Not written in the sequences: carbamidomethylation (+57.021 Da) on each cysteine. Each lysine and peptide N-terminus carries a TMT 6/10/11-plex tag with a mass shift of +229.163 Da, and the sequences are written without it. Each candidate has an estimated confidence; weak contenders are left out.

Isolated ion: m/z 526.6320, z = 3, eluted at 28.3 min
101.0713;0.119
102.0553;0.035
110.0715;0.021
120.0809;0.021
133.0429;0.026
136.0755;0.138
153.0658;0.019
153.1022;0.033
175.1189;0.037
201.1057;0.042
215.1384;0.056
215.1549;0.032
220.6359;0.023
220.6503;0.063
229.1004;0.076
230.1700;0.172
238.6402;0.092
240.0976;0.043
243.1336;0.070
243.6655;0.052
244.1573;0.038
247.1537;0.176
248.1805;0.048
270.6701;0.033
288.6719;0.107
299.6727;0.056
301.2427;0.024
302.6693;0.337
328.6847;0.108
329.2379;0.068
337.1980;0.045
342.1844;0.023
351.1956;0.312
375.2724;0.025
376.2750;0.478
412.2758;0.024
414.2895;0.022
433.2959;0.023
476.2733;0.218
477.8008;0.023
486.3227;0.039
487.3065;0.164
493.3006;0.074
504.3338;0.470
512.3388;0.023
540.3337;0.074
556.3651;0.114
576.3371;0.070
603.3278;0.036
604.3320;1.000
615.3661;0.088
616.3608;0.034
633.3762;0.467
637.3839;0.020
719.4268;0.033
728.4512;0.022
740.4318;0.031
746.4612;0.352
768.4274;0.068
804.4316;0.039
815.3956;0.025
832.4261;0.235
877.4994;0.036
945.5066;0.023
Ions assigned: 101.0713 [imm(Q)], 102.0553 [imm(E)], 201.1057 [PM-CO internal], 215.1384 [LE-CO internal], 229.1004 [PM internal], 230.1700 [tag ion], 243.1336 [LE internal], 244.1573 [y2-NH3^2], 301.2427 [a1], 329.2379 [b1], 342.1844 [PML internal], 376.2750 [y1], 412.2758 [b2-CH4SO], 476.2733 [b2], 486.3227 [y2-H2O], 487.3065 [y2-NH3], 504.3338 [y2], 540.3337 [b3-CH4SO], 576.3371 [a3], 604.3320 [b3], 615.3661 [y3-H2O], 633.3762 [y3], 637.3839 [b4-CH4SO], 728.4512 [y4-H2O], 746.4612 [y4], 768.4274 [b5-CH4SO], 804.4316 [a5], 815.3956 [b5-NH3], 832.4261 [b5], 877.4994 [y5], 945.5066 [b6]
Ranked matches:
- VM[Oxidation]QPMLEQK (confidence 99%)
PTMs: oxidation on M2
Formula: C63[13C]8H122N14[15N]2O19S2
Monoisotopic mass: 1576.8723 Da
Precursor error: +1.2 ppm
Bonds covered: 8 of 8
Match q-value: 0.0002
Observed mass: 1576.874 Da

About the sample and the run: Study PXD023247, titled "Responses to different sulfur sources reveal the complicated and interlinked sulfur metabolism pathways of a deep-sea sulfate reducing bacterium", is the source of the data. Taxonomy: Oceanidesulfovibrio marinus. The sample: run type: fraction series; strain: CS1; material: cells. Digest: trypsin. Note that the data were acquired on Q Exactive Plus with HCD fragmentation.